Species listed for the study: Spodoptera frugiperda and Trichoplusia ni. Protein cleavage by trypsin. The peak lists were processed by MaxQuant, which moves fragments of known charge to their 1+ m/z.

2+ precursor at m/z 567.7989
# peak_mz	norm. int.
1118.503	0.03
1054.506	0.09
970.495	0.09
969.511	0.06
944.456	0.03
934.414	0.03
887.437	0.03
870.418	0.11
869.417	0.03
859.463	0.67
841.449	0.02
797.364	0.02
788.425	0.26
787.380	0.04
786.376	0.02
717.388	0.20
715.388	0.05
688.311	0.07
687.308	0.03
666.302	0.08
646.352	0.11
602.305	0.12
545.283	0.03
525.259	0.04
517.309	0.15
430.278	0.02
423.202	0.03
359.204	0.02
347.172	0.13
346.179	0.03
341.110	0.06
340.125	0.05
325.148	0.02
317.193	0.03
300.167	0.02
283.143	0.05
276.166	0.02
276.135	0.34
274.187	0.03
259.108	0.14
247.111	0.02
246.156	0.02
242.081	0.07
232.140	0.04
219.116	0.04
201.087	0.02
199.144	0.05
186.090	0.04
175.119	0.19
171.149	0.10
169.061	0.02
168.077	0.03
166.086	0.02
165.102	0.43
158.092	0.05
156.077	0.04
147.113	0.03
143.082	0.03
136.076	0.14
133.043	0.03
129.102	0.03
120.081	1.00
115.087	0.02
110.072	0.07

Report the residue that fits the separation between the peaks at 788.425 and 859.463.
Measured gap 71.038 versus residue mass 71.037: a match to alanine (A).

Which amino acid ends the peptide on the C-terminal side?
R = arginine.

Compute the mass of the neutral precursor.
1133.583 Da; that is (m/z − 1.00728) times 2.

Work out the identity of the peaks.
175.119 y1, 246.156 y2, 317.193 y3, 430.278 y4, 517.309 y5, 646.352 y6, 717.388 y7, 788.425 y8, 859.463 y9, 276.135 b2, 347.172 b3, 158.092 y1-NH3, 300.167 y3-NH3, 841.449 y9-H2O, 969.511 y10-H2O, 970.495 y10-NH3, 259.108 b2-NH3, 687.308 b7-H2O, 115.087 int. AA-CO, 143.082 int. AA, 201.087 int. AE, 120.081 F immonium

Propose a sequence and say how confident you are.
#1 FQAAAESLAAR [99%]

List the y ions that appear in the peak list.
y1, y2, y3, y4, y5, y6, y7, y8 and y9.

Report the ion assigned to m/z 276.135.
m/z 276.135 represents b2, namely the first 2 residues (FQ), charge 1+.

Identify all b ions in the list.
b2 and b3.

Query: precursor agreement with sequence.
The deviation from the calculated m/z of 567.7987 is +0.3 ppm.